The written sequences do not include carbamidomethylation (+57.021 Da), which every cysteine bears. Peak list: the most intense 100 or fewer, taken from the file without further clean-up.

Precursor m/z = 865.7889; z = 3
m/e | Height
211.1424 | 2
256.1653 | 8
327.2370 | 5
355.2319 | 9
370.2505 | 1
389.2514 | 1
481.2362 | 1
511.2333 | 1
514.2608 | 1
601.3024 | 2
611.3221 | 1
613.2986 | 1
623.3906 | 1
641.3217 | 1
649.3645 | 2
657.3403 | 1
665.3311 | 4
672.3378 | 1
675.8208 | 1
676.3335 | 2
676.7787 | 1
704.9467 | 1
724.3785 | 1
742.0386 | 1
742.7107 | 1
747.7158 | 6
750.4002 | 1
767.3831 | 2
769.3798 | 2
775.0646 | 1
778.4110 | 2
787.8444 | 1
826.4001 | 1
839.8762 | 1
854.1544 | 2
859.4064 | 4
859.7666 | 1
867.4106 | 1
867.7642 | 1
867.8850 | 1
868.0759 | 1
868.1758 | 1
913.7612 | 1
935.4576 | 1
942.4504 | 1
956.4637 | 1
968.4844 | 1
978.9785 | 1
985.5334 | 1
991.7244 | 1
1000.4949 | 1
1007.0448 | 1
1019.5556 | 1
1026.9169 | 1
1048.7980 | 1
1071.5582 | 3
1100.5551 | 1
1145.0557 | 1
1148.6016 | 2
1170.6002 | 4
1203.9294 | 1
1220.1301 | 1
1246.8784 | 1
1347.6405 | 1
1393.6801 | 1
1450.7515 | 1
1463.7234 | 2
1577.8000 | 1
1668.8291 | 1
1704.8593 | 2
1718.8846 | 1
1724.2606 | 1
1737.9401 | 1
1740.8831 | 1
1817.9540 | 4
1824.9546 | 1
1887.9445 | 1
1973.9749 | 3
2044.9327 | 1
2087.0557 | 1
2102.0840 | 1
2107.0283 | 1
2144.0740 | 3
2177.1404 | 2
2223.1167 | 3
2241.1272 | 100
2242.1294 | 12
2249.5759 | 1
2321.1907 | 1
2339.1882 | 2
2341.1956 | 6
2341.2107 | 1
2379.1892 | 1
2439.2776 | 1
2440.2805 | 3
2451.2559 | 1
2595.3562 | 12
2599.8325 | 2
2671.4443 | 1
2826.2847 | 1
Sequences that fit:
1. GVVVPGLSFHQPASAEQLLEM[Oxidation]LTR, 90%
Mods: oxidation on M21; Molecular formula: C115H187N31O35S; Calculated monoisotopic mass: 2594.3527 Da; Mass error: -3.0 ppm; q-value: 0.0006; Source protein: Kinesin-like protein KIF18B (Kif18b, Q6PFD6); Residues: 184-207; Species: Mus musculus; Measured neutral mass: 2594.345 Da; Residues the ladder does not order: G1-V2, S8-A15, E20-M21, L22-R24
Marked peaks: 256.1653: b(3), 327.2370: a(4), 355.2319: b(4), 389.2514: y(3), 665.3311: y(5), 724.3785: b(15) 2+, 778.4110: y(6), 935.4576: y(16)-NH3 2+, 978.9785: y(17)-NH3 2+, 1019.5556: y(8), 1148.6016: y(9), 1170.6002: y(21) 2+, 1220.1301: y(22) 2+, 1704.8593: b(17), 1817.9540: b(18), 1973.9749: y(17), 2087.0557: y(18), 2144.0740: y(19), 2177.1404: y(20)-CH4SO, 2223.1167: y(20)-H2O, 2241.1272: y(20), 2242.1294: y(20) 13C, 2439.2776: y(22), 2595.3562: precursor

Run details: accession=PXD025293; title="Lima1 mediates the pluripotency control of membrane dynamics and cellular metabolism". The biological material was derived from Mus musculus. Experimental condition: treatment: proximity-dependent biotinylation of Lima1 interactors; extract: anti-biotin antibody enrichment of biotinylated peptides. The protease here was trypsin. Data acquired on timsTOF Pro. Fragment peaks have been charge-reduced to 1+ wherever their charge could be determined.